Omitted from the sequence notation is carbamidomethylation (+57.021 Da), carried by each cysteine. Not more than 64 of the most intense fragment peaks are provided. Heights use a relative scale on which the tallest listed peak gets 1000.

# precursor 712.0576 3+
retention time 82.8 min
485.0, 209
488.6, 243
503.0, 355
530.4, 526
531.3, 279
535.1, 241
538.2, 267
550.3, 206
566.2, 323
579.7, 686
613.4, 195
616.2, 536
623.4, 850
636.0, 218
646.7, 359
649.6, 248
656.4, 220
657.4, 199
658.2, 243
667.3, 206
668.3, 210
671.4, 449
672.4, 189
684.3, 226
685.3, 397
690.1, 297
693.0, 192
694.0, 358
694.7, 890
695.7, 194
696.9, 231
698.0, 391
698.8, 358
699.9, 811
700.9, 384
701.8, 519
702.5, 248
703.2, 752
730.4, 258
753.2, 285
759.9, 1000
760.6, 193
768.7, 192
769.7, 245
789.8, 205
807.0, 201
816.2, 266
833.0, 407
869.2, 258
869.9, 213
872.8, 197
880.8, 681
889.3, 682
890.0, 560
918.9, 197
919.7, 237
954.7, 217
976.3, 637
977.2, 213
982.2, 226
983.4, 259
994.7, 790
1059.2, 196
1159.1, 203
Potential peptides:
1. AVGIEHIPELVSWSIENIK (very high, 99%)
Calculated mass: 2133.1470 Da
Matched intensity: 39%
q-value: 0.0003
Peak annotations:
485.0, 209 ?
488.6, 243 y8++
503.0, 355 y4
530.4, 526 b10++
531.3, 279 ?
535.1, 241 ?
538.2, 267 y9++
550.3, 206 ?
566.2, 323 ?
579.7, 686 b11++
613.4, 195 ?
616.2, 536 y5
623.4, 850 b12++
636.0, 218 ?
646.7, 359 ?
649.6, 248 ?
656.4, 220 ?
657.4, 199 ?
658.2, 243 ?
667.3, 206 ?
668.3, 210 ?
671.4, 449 ?
672.4, 189 ?
684.3, 226 ?
685.3, 397 ?
690.1, 297 ?
693.0, 192 ?
694.0, 358 ?
694.7, 890 ?
695.7, 194 ?
696.9, 231 ?
698.0, 391 ?
698.8, 358 ?
699.9, 811 ?
700.9, 384 ?
701.8, 519 ?
702.5, 248 ?
703.2, 752 y6
730.4, 258 ?
753.2, 285 ?
759.9, 1000 b14++
760.6, 193 ?
768.7, 192 ?
769.7, 245 ?
789.8, 205 ?
807.0, 201 ?
816.2, 266 b15++
833.0, 407 y14++
869.2, 258 ?
869.9, 213 ?
872.8, 197 ?
880.8, 681 b16++
889.3, 682 y7
890.0, 560 ?
918.9, 197 ?
919.7, 237 ?
954.7, 217 ?
976.3, 637 y8
977.2, 213 y8 iso1
982.2, 226 ?
983.4, 259 ?
994.7, 790 b18++
1059.2, 196 ?
1159.1, 203 ?

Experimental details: Proteins were digested with trypsin. Precursors were fragmented using CID. Fragment m/z values are accurate only to about 0.5.